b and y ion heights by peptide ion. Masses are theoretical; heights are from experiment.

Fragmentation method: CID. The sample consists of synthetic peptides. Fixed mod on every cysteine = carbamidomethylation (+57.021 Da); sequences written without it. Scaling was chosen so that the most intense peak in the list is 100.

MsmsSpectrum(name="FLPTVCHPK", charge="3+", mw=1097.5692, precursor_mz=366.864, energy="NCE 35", mzs=np.array([147.113, 191.116, 244.166, 261.160, 271.131, 358.213, 381.224, 419.716, 428.213, 459.260, 476.258, 476.739, 541.255, 558.329, 640.324, 718.359, 741.371]), intensities=np.array([1, 1, 1, 25, 1, 2, 1, 100, 1, 1, 2, 2, 1, 1, 1, 1, 1]), ion=["y1", "y3 2+", "y2", "b2", "y4 2+", "b3", "y3", "y7 2+", "b7 2+", "b4", "y8 2+", "b8 2+", "y4", "b5", "y5", "b6", "y6"])

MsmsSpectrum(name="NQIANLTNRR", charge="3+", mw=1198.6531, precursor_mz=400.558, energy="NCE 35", mzs=np.array([166.114, 175.119, 223.135, 243.109, 273.659, 330.201, 331.220, 356.193, 387.222, 422.741, 427.230, 445.263, 479.283, 541.273, 543.312, 546.311, 654.357, 659.395, 755.405, 773.438, 844.475]), intensities=np.array([1, 4, 2, 20, 2, 4, 2, 12, 10, 52, 2, 3, 100, 1, 60, 1, 2, 1, 1, 1, 1]), ion=["y2 2+", "y1", "y3 2+", "b2", "y4 2+", "y5 2+", "y2", "b3", "y6 2+", "y7 2+", "b4", "y3", "y8 2+", "b5", "y9 2+", "y4", "b6", "y5", "b7", "y6", "y7"])

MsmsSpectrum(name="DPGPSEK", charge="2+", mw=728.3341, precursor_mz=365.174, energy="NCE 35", mzs=np.array([147.113, 213.087, 230.624, 259.134, 270.108, 276.155, 307.661, 454.193, 460.240, 517.262, 583.236, 614.314]), intensities=np.array([19, 37, 2, 13, 18, 3, 57, 3, 34, 100, 9, 3]), ion=["y1", "b2", "y4 2+", "y5 2+", "b3", "y2", "y6 2+", "b5", "y4", "y5", "b6", "y6"])

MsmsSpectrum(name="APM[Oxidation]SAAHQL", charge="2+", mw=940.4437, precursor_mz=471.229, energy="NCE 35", mzs=np.array([169.097, 260.160, 270.150, 316.133, 341.652, 387.184, 397.219, 403.165, 405.682, 435.711, 474.202, 539.294, 545.239, 626.326, 682.298, 773.361, 810.356, 870.414]), intensities=np.array([4, 8, 1, 3, 2, 22, 14, 8, 47, 100, 1, 8, 5, 24, 18, 20, 1, 1]), ion=["b2", "y2", "y5 2+", "b3", "b7 2+", "y7 2+", "y3", "b4", "b8 2+", "y8 2+", "b5", "y5", "b6", "y6", "b7", "y7", "b8", "y8"])

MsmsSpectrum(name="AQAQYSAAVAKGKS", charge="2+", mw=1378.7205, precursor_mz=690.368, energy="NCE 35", mzs=np.array([200.103, 234.145, 271.140, 291.166, 366.224, 399.199, 419.261, 490.298, 491.272, 545.288, 555.301, 562.262, 573.799, 589.367, 590.820, 637.846, 649.294, 654.849, 660.404, 720.331, 731.441, 791.368, 818.473, 890.437, 961.474, 981.536, 1089.569, 1109.595, 1146.590, 1180.632]), intensities=np.array([9, 1, 11, 15, 1, 9, 23, 51, 15, 15, 16, 16, 3, 28, 100, 93, 7, 15, 42, 8, 25, 12, 70, 27, 24, 68, 11, 22, 11, 50]), ion=["b2", "y2", "b3", "y3", "y8 2+", "b4", "y4", "y5", "y10 2+", "b11 2+", "y11 2+", "b5", "b12 2+", "y6", "y12 2+", "b13 2+", "b6", "y13 2+", "y7", "b7", "y8", "b8", "y9", "b9", "b10", "y10", "b11", "y11", "b12", "y12"])

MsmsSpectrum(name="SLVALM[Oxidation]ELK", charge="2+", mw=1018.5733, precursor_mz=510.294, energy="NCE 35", mzs=np.array([147.113, 201.123, 260.197, 300.192, 325.183, 371.229, 389.239, 410.236, 466.778, 484.313, 536.275, 631.348, 649.359, 720.396, 760.391, 819.464, 873.475]), intensities=np.array([1, 38, 3, 29, 1, 13, 5, 59, 4, 10, 18, 4, 31, 84, 4, 100, 16]), ion=["y1", "b2", "y2", "b3", "y5 2+", "b4", "y3", "y7 2+", "y8 2+", "b5", "y4", "b6", "y5", "y6", "b7", "y7", "b8"])